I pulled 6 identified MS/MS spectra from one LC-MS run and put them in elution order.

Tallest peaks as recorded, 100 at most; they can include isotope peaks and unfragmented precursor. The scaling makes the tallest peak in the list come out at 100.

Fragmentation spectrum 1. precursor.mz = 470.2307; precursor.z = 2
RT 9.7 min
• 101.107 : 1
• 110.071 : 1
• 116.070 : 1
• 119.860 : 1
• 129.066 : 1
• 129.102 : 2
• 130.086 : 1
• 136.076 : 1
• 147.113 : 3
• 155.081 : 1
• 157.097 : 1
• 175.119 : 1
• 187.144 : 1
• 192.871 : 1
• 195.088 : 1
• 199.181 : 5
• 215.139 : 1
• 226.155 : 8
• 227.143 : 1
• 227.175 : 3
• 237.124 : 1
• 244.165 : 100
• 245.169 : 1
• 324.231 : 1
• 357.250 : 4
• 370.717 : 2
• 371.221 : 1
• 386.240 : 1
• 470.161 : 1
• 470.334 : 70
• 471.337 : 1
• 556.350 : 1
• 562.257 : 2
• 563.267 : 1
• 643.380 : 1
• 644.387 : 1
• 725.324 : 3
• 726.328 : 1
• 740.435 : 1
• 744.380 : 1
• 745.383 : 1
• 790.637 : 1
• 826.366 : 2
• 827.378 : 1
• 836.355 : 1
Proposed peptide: ITYGNSER (probable)
Assigned peaks: [(136.076, "Imm-Y"), (175.119, "y(1)"), (187.144, "a(2)"), (215.139, "b(2)"), (562.257, "y(5)"), (725.324, "y(6)"), (726.328, "y(6)+i"), (826.366, "y(7)")]
Apparently also in the isolation window: GAAPSAVPAAK/2 at m/z 470.27, with b(2) 129.066, y(1) 147.113, y(4) 386.240, y(6) 556.350, y(7) 643.380, y(8) 740.435

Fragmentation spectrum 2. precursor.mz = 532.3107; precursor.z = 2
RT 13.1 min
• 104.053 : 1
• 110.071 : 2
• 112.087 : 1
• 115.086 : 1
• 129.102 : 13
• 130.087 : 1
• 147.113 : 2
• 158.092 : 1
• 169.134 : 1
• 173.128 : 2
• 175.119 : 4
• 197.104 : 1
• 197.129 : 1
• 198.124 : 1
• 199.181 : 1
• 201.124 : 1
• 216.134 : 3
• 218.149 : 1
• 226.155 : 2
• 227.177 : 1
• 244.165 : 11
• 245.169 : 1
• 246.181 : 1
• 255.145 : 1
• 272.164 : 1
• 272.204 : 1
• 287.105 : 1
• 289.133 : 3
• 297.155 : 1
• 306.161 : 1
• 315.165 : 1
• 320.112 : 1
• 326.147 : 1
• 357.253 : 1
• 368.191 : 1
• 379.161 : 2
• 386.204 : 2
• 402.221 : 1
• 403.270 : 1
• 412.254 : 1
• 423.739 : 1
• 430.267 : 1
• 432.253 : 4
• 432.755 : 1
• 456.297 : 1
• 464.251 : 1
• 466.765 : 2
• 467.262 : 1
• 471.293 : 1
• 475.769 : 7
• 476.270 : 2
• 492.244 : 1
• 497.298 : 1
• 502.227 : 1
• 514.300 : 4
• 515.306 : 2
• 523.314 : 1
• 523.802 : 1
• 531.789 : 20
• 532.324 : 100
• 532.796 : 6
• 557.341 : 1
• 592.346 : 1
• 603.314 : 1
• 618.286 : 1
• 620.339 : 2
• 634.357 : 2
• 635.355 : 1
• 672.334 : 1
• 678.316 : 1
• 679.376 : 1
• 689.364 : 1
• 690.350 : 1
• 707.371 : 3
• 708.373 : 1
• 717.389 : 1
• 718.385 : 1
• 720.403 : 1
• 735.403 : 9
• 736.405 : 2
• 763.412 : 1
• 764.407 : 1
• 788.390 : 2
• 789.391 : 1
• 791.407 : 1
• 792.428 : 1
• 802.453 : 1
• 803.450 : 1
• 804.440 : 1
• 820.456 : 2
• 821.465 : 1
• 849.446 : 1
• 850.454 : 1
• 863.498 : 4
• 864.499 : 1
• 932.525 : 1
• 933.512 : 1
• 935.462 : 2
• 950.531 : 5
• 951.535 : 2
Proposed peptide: ISKTYNIPK (confident)
Assigned peaks: [(129.102, "y(1)-H2O"), (130.087, "y(1)-NH3"), (147.113, "y(1)"), (173.128, "a(2)"), (198.124, "internal-SK-H2O"), (201.124, "b(2)"), (216.134, "internal-SK"), (226.155, "y(2)-H2O"), (244.165, "y(2)"), (245.169, "y(2)+i"), (357.253, "y(3)"), (379.161, "internal-TYN"), (402.221, "b(7)-NH3²⁺"), (412.254, "b(4)-H2O"), (423.739, "y(7)-NH3²⁺"), (430.267, "b(4)"), (432.253, "y(7)²⁺"), (432.755, "y(7)²⁺+i"), (466.765, "y(8)-H2O²⁺"), (467.262, "y(8)-H2O²⁺+i"), (471.293, "y(4)"), (475.769, "y(8)²⁺"), (476.270, "y(8)²⁺+i"), (492.244, "internal-TYNI"), (523.802, "p-NH3²⁺"), (634.357, "y(5)"), (635.355, "y(5)+i"), (679.376, "a(6)"), (689.364, "b(6)-H2O"), (690.350, "b(6)-NH3"), (707.371, "b(6)"), (708.373, "b(6)+i"), (717.389, "y(6)-H2O"), (735.403, "y(6)"), (736.405, "y(6)+i"), (802.453, "b(7)-H2O"), (803.450, "b(7)-H2O+i"), (820.456, "b(7)"), (821.465, "b(7)+i"), (863.498, "y(7)"), (864.499, "y(7)+i"), (932.525, "y(8)-H2O"), (933.512, "y(8)-NH3"), (950.531, "y(8)"), (951.535, "y(8)+i")]
Apparently also in the isolation window: GREYTALPR/2 at m/z 531.79, with y(1) 175.119, y(5) 557.341, b(6) 678.316, y(6) 720.403, b(7) 791.407, y(7) 849.446

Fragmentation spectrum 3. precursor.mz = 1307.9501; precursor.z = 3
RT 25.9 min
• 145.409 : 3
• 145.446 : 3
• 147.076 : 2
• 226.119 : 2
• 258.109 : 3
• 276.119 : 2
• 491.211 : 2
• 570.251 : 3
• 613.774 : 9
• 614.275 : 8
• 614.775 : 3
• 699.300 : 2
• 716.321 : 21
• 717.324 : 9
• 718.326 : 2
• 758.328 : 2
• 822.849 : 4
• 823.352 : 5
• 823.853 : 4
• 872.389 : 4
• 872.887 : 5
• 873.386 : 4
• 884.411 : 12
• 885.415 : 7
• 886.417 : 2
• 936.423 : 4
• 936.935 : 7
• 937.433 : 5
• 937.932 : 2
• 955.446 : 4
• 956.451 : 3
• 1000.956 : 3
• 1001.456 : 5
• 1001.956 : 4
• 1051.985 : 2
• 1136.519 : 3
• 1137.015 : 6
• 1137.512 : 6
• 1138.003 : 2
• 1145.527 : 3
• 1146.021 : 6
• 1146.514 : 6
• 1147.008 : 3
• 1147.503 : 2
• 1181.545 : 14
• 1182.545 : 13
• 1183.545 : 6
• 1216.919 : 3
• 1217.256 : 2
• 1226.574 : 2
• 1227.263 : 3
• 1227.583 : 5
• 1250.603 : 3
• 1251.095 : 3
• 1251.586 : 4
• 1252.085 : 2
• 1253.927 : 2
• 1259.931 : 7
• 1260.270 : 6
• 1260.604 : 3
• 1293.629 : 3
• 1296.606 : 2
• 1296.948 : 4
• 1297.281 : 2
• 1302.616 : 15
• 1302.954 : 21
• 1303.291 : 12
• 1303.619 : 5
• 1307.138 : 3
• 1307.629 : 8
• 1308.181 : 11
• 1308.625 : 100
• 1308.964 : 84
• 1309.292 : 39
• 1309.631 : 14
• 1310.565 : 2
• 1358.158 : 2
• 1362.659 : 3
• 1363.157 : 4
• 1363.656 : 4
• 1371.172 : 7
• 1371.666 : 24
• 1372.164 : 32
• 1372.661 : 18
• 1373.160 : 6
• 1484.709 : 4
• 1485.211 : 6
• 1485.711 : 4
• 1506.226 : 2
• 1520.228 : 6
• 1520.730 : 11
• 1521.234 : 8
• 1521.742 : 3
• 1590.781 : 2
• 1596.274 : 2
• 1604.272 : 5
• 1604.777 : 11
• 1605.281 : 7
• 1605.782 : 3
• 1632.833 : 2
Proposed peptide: EDRAPREEQDSMAEVKETSTPLLQPEAPAPQSQEQ (confident)
Assigned peaks: [(147.076, "y(1)"), (226.119, "internal-QP"), (258.109, "y(2)-H2O"), (276.119, "y(2)"), (491.211, "y(4)"), (570.251, "internal-PQSQE"), (613.774, "b(10)²⁺"), (614.275, "b(10)²⁺+i"), (614.775, "b(10)²⁺+2i"), (699.300, "y(6)-NH3"), (716.321, "y(6)"), (717.324, "y(6)+i"), (718.326, "y(6)+2i"), (758.328, "b(13)²⁺"), (822.849, "b(14)²⁺"), (823.352, "b(14)²⁺+i"), (823.853, "b(14)²⁺+2i"), (872.389, "b(15)²⁺"), (872.887, "b(15)²⁺+i"), (873.386, "b(15)²⁺+2i"), (884.411, "y(8)"), (885.415, "y(8)+i"), (886.417, "y(8)+2i"), (936.423, "b(16)²⁺"), (955.446, "y(9)"), (956.451, "y(9)+i"), (1000.956, "b(17)²⁺"), (1001.456, "b(17)²⁺+i"), (1001.956, "b(17)²⁺+2i"), (1136.519, "b(20)-H2O²⁺"), (1137.015, "b(20)-NH3²⁺"), (1137.512, "b(20)-NH3²⁺+i"), (1145.527, "b(20)²⁺"), (1146.021, "b(20)²⁺+i"), (1146.514, "b(20)²⁺+2i"), (1147.008, "b(20)²⁺+3i"), (1181.545, "y(11)"), (1182.545, "y(11)+i"), (1183.545, "y(11)+2i"), (1250.603, "b(22)²⁺"), (1251.095, "b(22)²⁺+i"), (1251.586, "b(22)²⁺+2i"), (1252.085, "b(22)²⁺+3i"), (1362.659, "b(24)-NH3²⁺"), (1363.157, "b(24)-NH3²⁺+i"), (1363.656, "b(24)-NH3²⁺+2i"), (1371.172, "b(24)²⁺"), (1632.833, "y(15)")]

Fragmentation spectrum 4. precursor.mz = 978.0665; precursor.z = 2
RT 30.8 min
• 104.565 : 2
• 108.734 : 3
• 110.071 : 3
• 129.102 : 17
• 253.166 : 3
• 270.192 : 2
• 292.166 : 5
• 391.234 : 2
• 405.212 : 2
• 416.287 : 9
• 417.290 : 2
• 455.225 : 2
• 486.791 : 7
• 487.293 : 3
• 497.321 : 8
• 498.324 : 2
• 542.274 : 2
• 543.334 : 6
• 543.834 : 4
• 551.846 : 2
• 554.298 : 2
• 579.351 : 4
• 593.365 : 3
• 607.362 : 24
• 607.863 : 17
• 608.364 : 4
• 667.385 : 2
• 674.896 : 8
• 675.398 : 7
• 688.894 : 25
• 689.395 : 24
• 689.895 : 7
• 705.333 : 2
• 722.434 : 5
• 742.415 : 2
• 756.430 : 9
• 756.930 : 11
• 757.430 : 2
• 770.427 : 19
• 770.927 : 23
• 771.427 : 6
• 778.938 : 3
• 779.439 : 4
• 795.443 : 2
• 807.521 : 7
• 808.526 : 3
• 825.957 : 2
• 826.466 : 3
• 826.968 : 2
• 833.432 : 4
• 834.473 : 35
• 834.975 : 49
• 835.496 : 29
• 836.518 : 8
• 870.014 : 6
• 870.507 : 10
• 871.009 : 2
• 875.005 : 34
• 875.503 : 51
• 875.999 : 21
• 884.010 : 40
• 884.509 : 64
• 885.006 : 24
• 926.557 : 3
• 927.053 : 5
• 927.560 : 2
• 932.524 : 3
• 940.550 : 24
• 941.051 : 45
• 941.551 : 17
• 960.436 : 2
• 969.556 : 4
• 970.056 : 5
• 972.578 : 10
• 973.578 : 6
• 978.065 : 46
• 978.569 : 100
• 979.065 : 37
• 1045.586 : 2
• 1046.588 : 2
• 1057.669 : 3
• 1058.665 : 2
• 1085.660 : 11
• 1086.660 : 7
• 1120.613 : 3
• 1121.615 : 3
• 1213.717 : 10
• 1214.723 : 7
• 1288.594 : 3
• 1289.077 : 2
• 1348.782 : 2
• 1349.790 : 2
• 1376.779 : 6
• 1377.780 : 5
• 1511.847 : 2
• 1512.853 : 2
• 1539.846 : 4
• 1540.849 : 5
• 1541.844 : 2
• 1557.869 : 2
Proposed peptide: LRLNPQIHLQYYKVLG (confident)
Assigned peaks: [(110.071, "Imm-H"), (253.166, "b(2)-NH3"), (270.192, "b(2)"), (292.166, "internal-YK"), (391.234, "internal-YKV"), (405.212, "internal-LQY"), (416.287, "y(4)"), (417.290, "y(4)+i"), (486.791, "b(8)²⁺"), (487.293, "b(8)²⁺+i"), (497.321, "b(4)"), (498.324, "b(4)+i"), (542.274, "internal-HLQY"), (543.334, "b(9)²⁺"), (543.834, "b(9)²⁺+i"), (554.298, "internal-YYKV"), (579.351, "y(5)"), (607.362, "b(10)²⁺"), (607.863, "b(10)²⁺+i"), (608.364, "b(10)²⁺+2i"), (688.894, "b(11)²⁺"), (689.395, "b(11)²⁺+i"), (689.895, "b(11)²⁺+2i"), (722.434, "b(6)"), (742.415, "y(6)"), (770.427, "b(12)²⁺"), (770.927, "b(12)²⁺+i"), (771.427, "b(12)²⁺+2i"), (825.957, "b(13)-NH3²⁺"), (826.466, "b(13)-NH3²⁺+i"), (826.968, "b(13)-NH3²⁺+2i"), (834.473, "b(13)²⁺"), (834.975, "b(13)²⁺+i"), (875.005, "b(14)-H2O²⁺"), (875.503, "b(14)-NH3²⁺"), (875.999, "b(14)-NH3²⁺+i"), (884.010, "b(14)²⁺"), (884.509, "b(14)²⁺+i"), (885.006, "b(14)²⁺+2i"), (940.550, "b(15)²⁺"), (941.051, "b(15)²⁺+i"), (941.551, "b(15)²⁺+2i"), (969.556, "p-NH3²⁺"), (970.056, "p-NH3²⁺+i"), (972.578, "b(8)"), (973.578, "b(8)+i"), (978.065, "p²⁺"), (978.569, "p²⁺+i"), (979.065, "p²⁺+2i"), (1057.669, "a(9)"), (1058.665, "a(9)+i"), (1085.660, "b(9)"), (1086.660, "b(9)+i"), (1120.613, "y(9)"), (1121.615, "y(9)+i"), (1213.717, "b(10)"), (1214.723, "b(10)+i"), (1348.782, "a(11)"), (1349.790, "a(11)+i"), (1376.779, "b(11)"), (1377.780, "b(11)+i"), (1511.847, "a(12)"), (1512.853, "a(12)+i"), (1539.846, "b(12)"), (1540.849, "b(12)+i"), (1541.844, "b(12)+2i")]

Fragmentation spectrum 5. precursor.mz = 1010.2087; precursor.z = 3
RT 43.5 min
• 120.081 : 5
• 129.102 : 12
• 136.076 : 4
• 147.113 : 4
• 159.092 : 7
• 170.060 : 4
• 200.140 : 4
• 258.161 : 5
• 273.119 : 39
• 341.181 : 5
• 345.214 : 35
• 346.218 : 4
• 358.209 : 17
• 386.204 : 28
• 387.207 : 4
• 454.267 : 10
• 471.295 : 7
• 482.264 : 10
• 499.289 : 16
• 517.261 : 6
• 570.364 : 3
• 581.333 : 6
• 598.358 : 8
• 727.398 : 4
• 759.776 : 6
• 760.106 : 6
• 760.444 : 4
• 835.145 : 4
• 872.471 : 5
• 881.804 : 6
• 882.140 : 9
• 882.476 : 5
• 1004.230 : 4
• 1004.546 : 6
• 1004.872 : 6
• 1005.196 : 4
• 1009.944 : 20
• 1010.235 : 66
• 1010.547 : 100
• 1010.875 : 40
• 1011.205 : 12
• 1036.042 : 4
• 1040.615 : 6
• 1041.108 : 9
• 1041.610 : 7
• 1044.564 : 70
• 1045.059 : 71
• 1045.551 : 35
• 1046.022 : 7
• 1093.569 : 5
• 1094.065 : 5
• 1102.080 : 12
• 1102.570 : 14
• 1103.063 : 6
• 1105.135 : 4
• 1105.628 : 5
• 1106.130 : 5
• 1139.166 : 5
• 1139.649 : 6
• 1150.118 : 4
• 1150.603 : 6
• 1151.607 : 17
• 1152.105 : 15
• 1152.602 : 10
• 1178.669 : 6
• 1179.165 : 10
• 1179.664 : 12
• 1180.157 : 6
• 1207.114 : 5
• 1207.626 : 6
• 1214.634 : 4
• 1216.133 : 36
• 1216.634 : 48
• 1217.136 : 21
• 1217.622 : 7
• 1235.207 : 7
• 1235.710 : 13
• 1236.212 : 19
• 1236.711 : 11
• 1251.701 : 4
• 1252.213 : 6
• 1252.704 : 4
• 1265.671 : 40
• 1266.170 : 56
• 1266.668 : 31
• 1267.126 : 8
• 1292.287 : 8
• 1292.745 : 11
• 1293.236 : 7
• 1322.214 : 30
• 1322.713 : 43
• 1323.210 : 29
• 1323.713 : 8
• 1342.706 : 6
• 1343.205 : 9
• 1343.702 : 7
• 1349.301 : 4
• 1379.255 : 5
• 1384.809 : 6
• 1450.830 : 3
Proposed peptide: TGNILVEVDPKYFRPAEVEQLLGDPTK (confident)
Assigned peaks: [(120.081, "Imm-F"), (129.102, "y(1)-H2O"), (136.076, "Imm-Y"), (147.113, "y(1)"), (273.119, "b(3)"), (341.181, "internal-DPK"), (345.214, "y(3)"), (346.218, "y(3)+i"), (358.209, "a(4)"), (386.204, "b(4)"), (387.207, "b(4)+i"), (471.295, "a(5)"), (482.264, "b(5)-NH3"), (499.289, "b(5)"), (517.261, "y(5)"), (570.364, "a(6)"), (581.333, "b(6)-NH3"), (598.358, "b(6)"), (727.398, "b(7)"), (1004.546, "p-NH3³⁺"), (1004.872, "p-NH3³⁺+i"), (1036.042, "y(18)-NH3²⁺"), (1044.564, "y(18)²⁺"), (1045.059, "y(18)²⁺+i"), (1093.569, "y(19)-NH3²⁺"), (1094.065, "y(19)-NH3²⁺+i"), (1102.080, "y(19)²⁺"), (1151.607, "y(20)²⁺"), (1152.105, "y(20)²⁺+i"), (1152.602, "y(20)²⁺+2i"), (1207.114, "y(21)-H2O²⁺"), (1216.133, "y(21)²⁺"), (1216.634, "y(21)²⁺+i"), (1217.136, "y(21)²⁺+2i"), (1265.671, "y(22)²⁺"), (1266.170, "y(22)²⁺+i"), (1266.668, "y(22)²⁺+2i"), (1322.214, "y(23)²⁺"), (1322.713, "y(23)²⁺+i"), (1323.210, "y(23)²⁺+2i"), (1323.713, "y(23)²⁺+3i"), (1342.706, "b(24)²⁺"), (1343.205, "b(24)²⁺+i"), (1343.702, "b(24)²⁺+2i")]

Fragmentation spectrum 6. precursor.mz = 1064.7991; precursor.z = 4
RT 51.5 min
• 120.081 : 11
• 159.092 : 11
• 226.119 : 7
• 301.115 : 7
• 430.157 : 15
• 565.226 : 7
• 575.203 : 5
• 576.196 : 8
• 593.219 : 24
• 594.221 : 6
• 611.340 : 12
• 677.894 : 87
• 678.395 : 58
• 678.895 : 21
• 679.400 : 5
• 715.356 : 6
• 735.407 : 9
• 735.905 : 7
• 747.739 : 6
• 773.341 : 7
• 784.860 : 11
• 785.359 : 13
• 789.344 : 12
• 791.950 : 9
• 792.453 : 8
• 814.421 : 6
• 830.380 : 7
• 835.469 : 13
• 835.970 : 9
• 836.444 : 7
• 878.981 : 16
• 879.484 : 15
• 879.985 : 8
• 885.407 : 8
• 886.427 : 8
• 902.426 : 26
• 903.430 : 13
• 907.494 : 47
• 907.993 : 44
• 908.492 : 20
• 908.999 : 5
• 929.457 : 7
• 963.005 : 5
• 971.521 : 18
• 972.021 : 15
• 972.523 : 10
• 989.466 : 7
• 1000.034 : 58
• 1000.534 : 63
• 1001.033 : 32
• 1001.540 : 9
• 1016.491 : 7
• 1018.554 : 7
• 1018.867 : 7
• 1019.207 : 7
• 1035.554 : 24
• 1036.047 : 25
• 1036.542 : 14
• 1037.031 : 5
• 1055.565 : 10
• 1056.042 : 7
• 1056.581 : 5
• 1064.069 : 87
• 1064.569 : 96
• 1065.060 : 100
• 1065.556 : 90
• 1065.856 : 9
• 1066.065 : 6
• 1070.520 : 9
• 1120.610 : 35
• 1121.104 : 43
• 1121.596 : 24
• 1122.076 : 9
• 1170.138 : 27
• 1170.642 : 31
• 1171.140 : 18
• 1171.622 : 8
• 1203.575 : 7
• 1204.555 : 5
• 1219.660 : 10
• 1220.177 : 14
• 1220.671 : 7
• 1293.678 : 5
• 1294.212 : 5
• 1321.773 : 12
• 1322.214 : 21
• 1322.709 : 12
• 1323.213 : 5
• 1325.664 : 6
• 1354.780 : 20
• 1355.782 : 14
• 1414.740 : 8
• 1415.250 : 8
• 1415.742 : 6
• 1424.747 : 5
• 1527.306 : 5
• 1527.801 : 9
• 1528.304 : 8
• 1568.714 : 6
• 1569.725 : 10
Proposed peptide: NGEEYPVLSVDPQWGFVVIGAGQGSSIDPNTVLLVTREGR (confident)
Assigned peaks: [(120.081, "Imm-F"), (159.092, "Imm-W"), (226.119, "internal-PQ"), (301.115, "b(3)"), (430.157, "b(4)"), (565.226, "a(5)"), (575.203, "b(5)-H2O"), (576.196, "b(5)-NH3"), (593.219, "b(5)"), (594.221, "b(5)+i"), (611.340, "internal-PVLSVD"), (677.894, "y(12)²⁺"), (678.395, "y(12)²⁺+i"), (678.895, "y(12)²⁺+2i"), (679.400, "y(12)²⁺+3i"), (715.356, "internal-PQWGFV"), (735.407, "y(13)²⁺"), (735.905, "y(13)²⁺+i"), (789.344, "b(7)"), (791.950, "y(14)²⁺"), (792.453, "y(14)²⁺+i"), (835.469, "y(15)²⁺"), (835.970, "y(15)²⁺+i"), (878.981, "y(16)²⁺"), (879.484, "y(16)²⁺+i"), (879.985, "y(16)²⁺+2i"), (885.407, "b(8)-NH3"), (902.426, "b(8)"), (903.430, "b(8)+i"), (907.494, "y(17)²⁺"), (907.993, "y(17)²⁺+i"), (908.492, "y(17)²⁺+2i"), (908.999, "y(17)²⁺+3i"), (963.005, "y(18)-NH3²⁺"), (971.521, "y(18)²⁺"), (972.021, "y(18)²⁺+i"), (972.523, "y(18)²⁺+2i"), (989.466, "b(9)"), (1000.034, "y(19)²⁺"), (1000.534, "y(19)²⁺+i"), (1001.033, "y(19)²⁺+2i"), (1001.540, "y(19)²⁺+3i"), (1018.554, "y(29)³⁺"), (1035.554, "y(20)²⁺"), (1036.047, "y(20)²⁺+i"), (1036.542, "y(20)²⁺+2i"), (1055.565, "y(21)-NH3²⁺"), (1070.520, "b(10)-H2O"), (1120.610, "y(22)²⁺"), (1121.104, "y(22)²⁺+i"), (1121.596, "y(22)²⁺+2i"), (1170.138, "y(23)²⁺"), (1170.642, "y(23)²⁺+i"), (1171.140, "y(23)²⁺+2i"), (1219.660, "y(24)²⁺"), (1354.780, "y(12)"), (1355.782, "y(12)+i"), (1414.740, "y(27)²⁺"), (1415.250, "y(27)²⁺+i"), (1415.742, "y(27)²⁺+2i"), (1527.306, "y(29)²⁺"), (1527.801, "y(29)²⁺+i"), (1528.304, "y(29)²⁺+2i")]

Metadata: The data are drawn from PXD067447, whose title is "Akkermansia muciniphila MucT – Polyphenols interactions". Sample origin: Akkermansia muciniphila ATCC BAA-835. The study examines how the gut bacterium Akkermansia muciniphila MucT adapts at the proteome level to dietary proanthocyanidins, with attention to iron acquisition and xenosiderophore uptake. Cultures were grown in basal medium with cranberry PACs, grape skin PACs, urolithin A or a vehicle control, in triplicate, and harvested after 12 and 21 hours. Digestion protease: trypsin. Instrument = Orbitrap Exploris 480; fragmentation = HCD.